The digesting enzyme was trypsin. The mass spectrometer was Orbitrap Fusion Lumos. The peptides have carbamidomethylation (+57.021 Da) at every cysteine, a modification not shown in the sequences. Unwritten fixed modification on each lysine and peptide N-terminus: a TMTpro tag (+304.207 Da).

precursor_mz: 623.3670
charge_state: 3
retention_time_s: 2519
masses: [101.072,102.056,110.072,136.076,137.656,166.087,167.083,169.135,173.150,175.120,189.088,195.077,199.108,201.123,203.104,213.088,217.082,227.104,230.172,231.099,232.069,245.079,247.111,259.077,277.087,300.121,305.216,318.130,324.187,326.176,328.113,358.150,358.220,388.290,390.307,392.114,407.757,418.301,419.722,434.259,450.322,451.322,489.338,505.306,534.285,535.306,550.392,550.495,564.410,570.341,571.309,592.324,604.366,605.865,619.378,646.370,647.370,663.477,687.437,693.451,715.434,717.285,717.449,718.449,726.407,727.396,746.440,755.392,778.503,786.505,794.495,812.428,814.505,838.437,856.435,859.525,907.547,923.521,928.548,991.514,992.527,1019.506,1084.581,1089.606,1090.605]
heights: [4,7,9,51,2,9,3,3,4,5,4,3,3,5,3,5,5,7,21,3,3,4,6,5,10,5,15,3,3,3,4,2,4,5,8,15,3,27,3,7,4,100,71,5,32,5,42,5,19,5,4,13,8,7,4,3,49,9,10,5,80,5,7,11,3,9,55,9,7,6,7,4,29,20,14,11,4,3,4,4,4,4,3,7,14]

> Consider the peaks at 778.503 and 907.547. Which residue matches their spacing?
The match is glutamate (E): gap 129.044, residue mass 129.043.

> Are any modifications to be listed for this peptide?
Yes, the peptide bears oxidation on M6.

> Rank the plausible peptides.
  LAPEVM(ox)EDLVK - 99%

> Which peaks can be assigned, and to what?
451.322: y1, 715.434: b4, 489.338: b2, 550.392: y2, 814.505: b5, 418.301: b1, 392.114: internal-M(ox)ED, 305.216: intact tag, 687.437: a4, 663.477: y3, 390.307: a1, 102.056: imm. E, 778.503: y4, 786.505: a5, 717.285: internal-PEVM(ox)ED, 907.547: y5, 326.176: internal-PEV

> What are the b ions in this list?
b1, b2, b4 and b5.

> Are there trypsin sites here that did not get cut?
Zero.

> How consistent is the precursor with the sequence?
By calculation the m/z is 623.3613, which means an error of +9.1 ppm.

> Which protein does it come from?
Visinin-like protein 1 (Vsnl1, P62761), residues 8 to 18.